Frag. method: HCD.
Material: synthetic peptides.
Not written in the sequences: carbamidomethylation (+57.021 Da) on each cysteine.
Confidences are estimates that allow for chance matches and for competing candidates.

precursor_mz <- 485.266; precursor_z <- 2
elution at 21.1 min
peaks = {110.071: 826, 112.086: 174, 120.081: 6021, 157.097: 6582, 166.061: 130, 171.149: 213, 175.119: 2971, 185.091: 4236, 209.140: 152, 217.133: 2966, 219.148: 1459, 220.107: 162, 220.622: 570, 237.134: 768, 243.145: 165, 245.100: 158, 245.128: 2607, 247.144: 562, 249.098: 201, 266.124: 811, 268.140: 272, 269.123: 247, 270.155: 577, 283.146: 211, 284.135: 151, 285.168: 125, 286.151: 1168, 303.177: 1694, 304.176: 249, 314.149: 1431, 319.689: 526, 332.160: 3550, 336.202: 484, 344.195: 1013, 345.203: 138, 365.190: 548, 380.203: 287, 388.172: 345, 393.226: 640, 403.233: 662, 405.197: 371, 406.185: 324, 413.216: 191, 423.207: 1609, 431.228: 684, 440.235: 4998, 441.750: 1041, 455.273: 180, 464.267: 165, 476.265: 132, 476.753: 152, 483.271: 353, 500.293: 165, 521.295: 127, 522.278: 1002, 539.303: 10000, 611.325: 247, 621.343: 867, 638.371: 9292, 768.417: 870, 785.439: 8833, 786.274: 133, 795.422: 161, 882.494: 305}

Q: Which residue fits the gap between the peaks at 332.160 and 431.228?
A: Measured gap 99.068 versus residue mass 99.068: a match to valine (V).

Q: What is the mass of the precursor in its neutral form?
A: M = (m/z − 1.00728) × 2 = 968.517 Da.

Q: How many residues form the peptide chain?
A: 8 amino acid residues.

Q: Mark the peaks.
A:
- y_1, 175.119
- y_2, 303.177
- y_3, 440.235
- y_4, 539.303
- y_4++, 270.155
- y_5, 638.371
- y_5++, 319.689
- y_6, 785.439
- y_6++, 393.226
- y_7, 882.494
- y_7++, 441.750
- b_2, 185.091
- b_3, 332.160
- b_4, 431.228
- y_2-H2O, 285.168
- y_2-NH3, 286.151
- y_3-NH3, 423.207
- y_4-H2O, 521.295
- y_4-NH3, 522.278
- y_5-NH3, 621.343
- y_6-NH3, 768.417
- b_3-H2O, 314.149
- b_4-H2O, 413.216
- a_2, 157.097
- a_4, 403.233
- p-H2O++, 476.265
- p-NH3++, 476.753
- int(VH-CO), 209.140
- int(PF-CO), 217.133
- int(FV-CO), 219.148
- int(VH), 237.134
- int(PF), 245.128
- int(FV), 247.144
- int(HQ), 266.124
- int(VVH), 336.202
- int(PFV), 344.195
- int(VHQ), 365.190
- int(FVVH), 483.271
- imm H, 110.071
- imm R-NH3, 112.086
- imm F, 120.081

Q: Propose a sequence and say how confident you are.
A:
1. SPFVVHQR (prob. 99%)

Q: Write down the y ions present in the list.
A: y1, y2, y3, y4, y5, y6 and y7.